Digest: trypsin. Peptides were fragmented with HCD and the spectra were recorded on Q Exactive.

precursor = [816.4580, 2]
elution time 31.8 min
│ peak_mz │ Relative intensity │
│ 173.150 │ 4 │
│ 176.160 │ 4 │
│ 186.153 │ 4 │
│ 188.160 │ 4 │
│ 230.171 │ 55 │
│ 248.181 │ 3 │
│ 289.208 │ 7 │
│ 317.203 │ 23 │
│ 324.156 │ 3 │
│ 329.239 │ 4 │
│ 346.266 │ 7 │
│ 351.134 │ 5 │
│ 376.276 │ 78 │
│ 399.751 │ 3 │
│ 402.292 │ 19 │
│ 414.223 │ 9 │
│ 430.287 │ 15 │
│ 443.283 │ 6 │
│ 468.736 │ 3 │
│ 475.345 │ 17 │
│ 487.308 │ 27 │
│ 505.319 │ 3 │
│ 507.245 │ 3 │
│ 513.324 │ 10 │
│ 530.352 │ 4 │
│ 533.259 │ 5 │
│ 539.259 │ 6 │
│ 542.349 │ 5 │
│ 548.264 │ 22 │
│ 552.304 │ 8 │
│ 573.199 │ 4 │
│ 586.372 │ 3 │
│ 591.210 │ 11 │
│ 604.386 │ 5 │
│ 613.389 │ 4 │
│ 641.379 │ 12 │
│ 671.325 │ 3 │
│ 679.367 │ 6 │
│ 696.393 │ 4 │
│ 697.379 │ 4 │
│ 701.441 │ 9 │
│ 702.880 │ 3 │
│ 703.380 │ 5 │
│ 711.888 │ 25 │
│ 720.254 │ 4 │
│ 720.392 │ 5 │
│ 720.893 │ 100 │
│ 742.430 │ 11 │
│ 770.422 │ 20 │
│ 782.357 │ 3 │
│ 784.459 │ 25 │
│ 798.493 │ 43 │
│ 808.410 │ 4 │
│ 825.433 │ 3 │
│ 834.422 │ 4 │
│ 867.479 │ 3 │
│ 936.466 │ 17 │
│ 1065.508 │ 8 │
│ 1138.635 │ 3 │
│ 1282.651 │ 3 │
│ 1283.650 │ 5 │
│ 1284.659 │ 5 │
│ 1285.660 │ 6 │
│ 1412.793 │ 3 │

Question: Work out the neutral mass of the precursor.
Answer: 1630.901 Da, found by subtracting 1.00728 from the m/z and multiplying the difference by 2.

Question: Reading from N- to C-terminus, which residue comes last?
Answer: Lysine (K)

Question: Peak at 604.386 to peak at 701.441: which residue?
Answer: The gap comes to 97.055. The residue that fits is proline (P), residue mass 97.053.

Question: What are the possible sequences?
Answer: [TMT6plex]-SIM[Oxidation]QEPPEVK[TMT6plex]
Reliability: 0.99

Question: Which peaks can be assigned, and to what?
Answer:
* 230.171 = tag ion
* 289.208 = a1
* 317.203 = b1
* 324.156 = internal-EPP
* 376.276 = y1
* 399.751 = y5(2+)
* 402.292 = a2
* 430.287 = b2
* 475.345 = y2
* 513.324 = b3-CH4SO
* 586.372 = y3-H2O
* 604.386 = y3
* 641.379 = b4-CH4SO
* 701.441 = y4
* 770.422 = b5-CH4SO
* 784.459 = p-CH4SO(2+)
* 798.493 = y5
* 834.422 = b5
* 867.479 = b6-CH4SO
* 1138.635 = y8-CH4SO

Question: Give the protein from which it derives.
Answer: Nebulin (Neb, A0A571BF58), residues 6462 to 6471 (shared; other genes: 1).

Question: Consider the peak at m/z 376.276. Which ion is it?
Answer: The signal at m/z 376.276 corresponds to y1, namely the last residue (K), charge 1+.

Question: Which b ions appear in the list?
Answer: b1, b2 and b5.

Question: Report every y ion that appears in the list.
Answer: y1, y2, y3, y4 and y5.